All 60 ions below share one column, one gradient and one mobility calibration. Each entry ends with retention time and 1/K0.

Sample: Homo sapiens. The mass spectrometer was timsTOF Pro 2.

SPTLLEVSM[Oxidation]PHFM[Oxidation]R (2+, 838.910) RT 84.9 min; 1/K0 = 1.066
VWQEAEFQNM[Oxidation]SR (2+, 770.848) RT 50.3 min; 1/K0 = 1.031
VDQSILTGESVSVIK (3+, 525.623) RT 70.8 min; 1/K0 = 0.865
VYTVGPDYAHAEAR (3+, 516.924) RT 43.3 min; 1/K0 = 0.876
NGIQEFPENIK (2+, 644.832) RT 57.6 min; 1/K0 = 0.957
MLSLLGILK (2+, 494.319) RT 92.2 min; 1/K0 = 0.863
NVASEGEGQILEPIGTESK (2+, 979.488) RT 62.3 min; 1/K0 = 1.160
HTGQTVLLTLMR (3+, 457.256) RT 65.2 min; 1/K0 = 0.799
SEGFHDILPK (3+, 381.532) RT 52.7 min; 1/K0 = 0.782
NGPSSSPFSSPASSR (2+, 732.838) RT 40.6 min; 1/K0 = 0.992
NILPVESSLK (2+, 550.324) RT 61.5 min; 1/K0 = 0.929
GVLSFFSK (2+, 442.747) RT 73.0 min; 1/K0 = 0.801
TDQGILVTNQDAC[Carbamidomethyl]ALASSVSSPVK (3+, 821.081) RT 78.0 min; 1/K0 = 1.072
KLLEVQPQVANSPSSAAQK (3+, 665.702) RT 49.0 min; 1/K0 = 0.892
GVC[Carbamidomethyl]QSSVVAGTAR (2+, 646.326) RT 34.8 min; 1/K0 = 0.962
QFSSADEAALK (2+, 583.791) RT 42.3 min; 1/K0 = 0.921
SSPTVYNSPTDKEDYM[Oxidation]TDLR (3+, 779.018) RT 51.2 min; 1/K0 = 0.976
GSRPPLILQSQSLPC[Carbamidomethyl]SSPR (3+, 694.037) RT 59.9 min; 1/K0 = 0.925
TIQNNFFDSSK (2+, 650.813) RT 55.3 min; 1/K0 = 0.981
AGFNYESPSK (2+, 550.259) RT 39.1 min; 1/K0 = 0.896
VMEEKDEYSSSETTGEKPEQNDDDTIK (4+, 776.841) RT 39.1 min; 1/K0 = 1.017
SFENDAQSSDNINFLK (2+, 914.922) RT 67.0 min; 1/K0 = 1.110
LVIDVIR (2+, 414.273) RT 64.6 min; 1/K0 = 0.804
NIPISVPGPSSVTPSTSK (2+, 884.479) RT 68.0 min; 1/K0 = 1.112
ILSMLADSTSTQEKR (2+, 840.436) RT 51.6 min; 1/K0 = 1.149
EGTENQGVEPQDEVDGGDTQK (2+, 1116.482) RT 40.2 min; 1/K0 = 1.197
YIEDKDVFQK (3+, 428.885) RT 42.4 min; 1/K0 = 0.744
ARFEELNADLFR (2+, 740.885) RT 68.0 min; 1/K0 = 1.062
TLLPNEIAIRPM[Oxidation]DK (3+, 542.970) RT 62.0 min; 1/K0 = 0.890
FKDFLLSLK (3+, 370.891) RT 72.2 min; 1/K0 = 0.764
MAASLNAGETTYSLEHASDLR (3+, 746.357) RT 65.5 min; 1/K0 = 1.014
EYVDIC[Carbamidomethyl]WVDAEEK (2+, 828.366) RT 74.7 min; 1/K0 = 1.080
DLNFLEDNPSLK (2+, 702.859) RT 77.4 min; 1/K0 = 0.996
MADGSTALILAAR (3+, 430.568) RT 64.4 min; 1/K0 = 0.808
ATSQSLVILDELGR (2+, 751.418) RT 80.0 min; 1/K0 = 1.020
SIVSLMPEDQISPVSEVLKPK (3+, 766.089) RT 86.2 min; 1/K0 = 0.971
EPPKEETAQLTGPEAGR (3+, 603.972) RT 38.2 min; 1/K0 = 0.885
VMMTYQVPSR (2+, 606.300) RT 53.8 min; 1/K0 = 0.930
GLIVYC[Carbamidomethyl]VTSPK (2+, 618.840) RT 62.2 min; 1/K0 = 0.984
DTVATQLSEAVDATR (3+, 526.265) RT 69.5 min; 1/K0 = 0.821
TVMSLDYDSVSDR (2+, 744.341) RT 61.0 min; 1/K0 = 1.035
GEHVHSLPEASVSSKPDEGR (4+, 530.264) RT 31.4 min; 1/K0 = 0.888
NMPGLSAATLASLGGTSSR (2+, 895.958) RT 77.6 min; 1/K0 = 1.110
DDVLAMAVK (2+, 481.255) RT 61.8 min; 1/K0 = 0.844
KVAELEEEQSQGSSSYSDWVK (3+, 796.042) RT 58.4 min; 1/K0 = 0.969
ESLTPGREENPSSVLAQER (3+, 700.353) RT 55.0 min; 1/K0 = 0.902
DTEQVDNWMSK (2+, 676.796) RT 55.9 min; 1/K0 = 0.965
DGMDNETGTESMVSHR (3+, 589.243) RT 39.7 min; 1/K0 = 0.909
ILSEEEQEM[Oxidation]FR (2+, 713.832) RT 49.4 min; 1/K0 = 0.997
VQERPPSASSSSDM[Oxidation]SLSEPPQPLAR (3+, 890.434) RT 52.4 min; 1/K0 = 1.018
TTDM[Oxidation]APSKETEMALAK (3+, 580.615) RT 39.2 min; 1/K0 = 0.891
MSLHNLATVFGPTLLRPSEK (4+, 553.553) RT 81.1 min; 1/K0 = 0.903
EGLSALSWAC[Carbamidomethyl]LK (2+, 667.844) RT 80.9 min; 1/K0 = 0.987
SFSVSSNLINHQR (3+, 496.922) RT 51.4 min; 1/K0 = 0.791
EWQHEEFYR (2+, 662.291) RT 44.3 min; 1/K0 = 0.989
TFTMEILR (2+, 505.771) RT 69.4 min; 1/K0 = 0.871
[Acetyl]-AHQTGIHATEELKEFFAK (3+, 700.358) RT 69.1 min; 1/K0 = 0.967
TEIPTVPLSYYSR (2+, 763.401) RT 74.0 min; 1/K0 = 1.059
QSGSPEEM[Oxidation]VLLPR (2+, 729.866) RT 57.1 min; 1/K0 = 1.005
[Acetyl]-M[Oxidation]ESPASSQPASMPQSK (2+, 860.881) RT 44.0 min; 1/K0 = 1.083